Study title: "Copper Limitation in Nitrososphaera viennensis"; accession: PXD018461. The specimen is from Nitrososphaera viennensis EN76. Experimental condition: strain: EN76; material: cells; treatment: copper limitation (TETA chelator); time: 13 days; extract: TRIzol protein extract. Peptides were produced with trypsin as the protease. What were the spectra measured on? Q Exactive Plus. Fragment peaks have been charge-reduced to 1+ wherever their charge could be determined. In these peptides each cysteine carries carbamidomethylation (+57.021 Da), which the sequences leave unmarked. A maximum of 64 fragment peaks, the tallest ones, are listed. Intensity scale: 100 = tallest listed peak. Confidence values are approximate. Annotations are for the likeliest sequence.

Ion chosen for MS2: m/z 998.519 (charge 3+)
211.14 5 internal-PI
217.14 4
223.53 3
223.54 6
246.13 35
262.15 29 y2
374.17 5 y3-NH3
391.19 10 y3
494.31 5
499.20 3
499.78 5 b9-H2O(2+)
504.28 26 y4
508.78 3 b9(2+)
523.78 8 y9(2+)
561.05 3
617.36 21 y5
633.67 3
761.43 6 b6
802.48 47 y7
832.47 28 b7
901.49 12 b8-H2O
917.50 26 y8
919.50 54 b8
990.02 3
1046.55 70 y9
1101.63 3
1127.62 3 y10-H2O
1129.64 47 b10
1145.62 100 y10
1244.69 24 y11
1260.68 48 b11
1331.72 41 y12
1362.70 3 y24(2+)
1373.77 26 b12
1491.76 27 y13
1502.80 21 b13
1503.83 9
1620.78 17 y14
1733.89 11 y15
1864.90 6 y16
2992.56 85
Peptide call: LRNLTYASPIMLECSVVEDGKILESR
Reliability: confident
Modifications: only the fixed ones
Formula: C129H217N35O42S2
Theoretical neutral mass: 2992.5362 Da
Share of listed intensity explained: 82%
Bonds covered: 19 of 25
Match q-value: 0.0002
Protein match: DNA-directed RNA polymerase subunit beta (rpoB, A0A060HG39)
Location: 55-80
Species: Nitrososphaera viennensis
Precursor neutral mass: 2992.535 Da